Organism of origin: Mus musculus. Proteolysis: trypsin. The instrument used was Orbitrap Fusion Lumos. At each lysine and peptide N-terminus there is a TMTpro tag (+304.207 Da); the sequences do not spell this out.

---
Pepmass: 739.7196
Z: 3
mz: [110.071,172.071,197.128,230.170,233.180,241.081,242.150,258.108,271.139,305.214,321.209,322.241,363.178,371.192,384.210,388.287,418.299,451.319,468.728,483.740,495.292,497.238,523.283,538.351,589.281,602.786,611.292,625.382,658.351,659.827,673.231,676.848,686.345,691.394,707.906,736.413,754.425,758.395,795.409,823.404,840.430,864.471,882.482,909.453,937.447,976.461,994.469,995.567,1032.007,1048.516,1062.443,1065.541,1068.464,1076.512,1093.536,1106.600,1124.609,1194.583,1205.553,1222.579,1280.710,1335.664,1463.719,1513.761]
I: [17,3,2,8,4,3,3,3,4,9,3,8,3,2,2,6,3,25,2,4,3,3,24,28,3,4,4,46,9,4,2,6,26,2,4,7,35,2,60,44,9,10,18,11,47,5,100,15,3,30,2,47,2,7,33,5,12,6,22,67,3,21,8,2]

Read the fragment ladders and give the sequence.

In neutral form, the 3+ precursor at m/z 739.7196 has a mass of 2216.137 Da.

Take water plus a proton (19.018) as the start and read the y series from the C-terminus:
y1 451.319: +432.301 = K(+304.21)
y2 538.351: +87.032 = S
y3 625.382: +87.031 = S
y4 754.425: +129.043 = E
y5 882.482: +128.057 = Q
y6 995.567: +113.085 = L/I
y7 1124.609: +129.042 = E
y? 1280.710: +156.101 = a gap consistent with R, or G + V
The last y ion falls 936.43 short of MH+, which corresponds to residues left unassigned

Reading the b ions from the N-terminus, with a proton (1.007) as the start:
b? 523.283: +522.276 = a gap consistent with A + M(+15.99), or M + S, after taking off the terminal +304.21
b? 686.345: +163.062 = Y
b? 823.404: +137.059 = H
b? 937.447: +114.043 = N
b? 994.469: +57.022 = G
b? 1093.536: +99.067 = V
b? 1222.579: +129.043 = E
b? 1335.664: +113.085 = L/I
b? 1463.719: +128.055 = Q

So far the sequence reads {522.276}YHNGVELQESSK, with masses in place of the unread parts. Each L may be isoleucine.

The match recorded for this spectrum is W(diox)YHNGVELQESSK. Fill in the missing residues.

522.276 = (tmtpro)-W(diox) (calculated 522.276)
Total: 2216.136 Da calculated, 2216.137 Da from the precursor.

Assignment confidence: very likely
Assignments:
  110.071 Imm-H
  172.071 internal-NG
  242.150 internal-LQ
  258.108 internal-QE
  271.139 internal-NGV
  305.214 whole tag
  371.192 internal-ELQ
  451.319 y1
  495.292 a1
  523.283 b1
  538.351 y2
  602.786 b7-H2O++
  625.382 y3
  658.351 a2
  659.827 b8-NH3++
  686.345 b2
  736.413 y4-H2O
  754.425 y4
  795.409 a3
  823.404 b3
  864.471 y5-H2O
  882.482 y5
  909.453 a4
  937.447 b4
  976.461 b5-H2O
  994.469 b5
  995.567 y6
  1065.541 a6
  1076.512 b6-NH3
  1093.536 b6
  1106.600 y7-H2O
  1124.609 y7
  1194.583 a7
  1205.553 b7-NH3
  1222.579 b7
  1280.710 y9
  1335.664 b8
  1463.719 b9